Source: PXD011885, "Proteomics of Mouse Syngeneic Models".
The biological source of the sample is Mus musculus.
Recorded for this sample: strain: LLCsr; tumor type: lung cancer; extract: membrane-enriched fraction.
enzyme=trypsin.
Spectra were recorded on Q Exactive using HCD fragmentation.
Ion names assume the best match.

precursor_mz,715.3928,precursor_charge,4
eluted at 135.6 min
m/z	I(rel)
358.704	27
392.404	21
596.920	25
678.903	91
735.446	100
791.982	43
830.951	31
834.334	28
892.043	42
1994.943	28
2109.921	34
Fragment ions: 678.903 y12++, 735.446 y13++, 791.982 y14++, 892.043 y16++, 834.334 b7
Proposed sequence: QTC[Carbamidomethyl]DLDTLESLLLTAADRPKPLLFK 0.60; or something unlisted 0.40
Observed mass: 2857.542 Da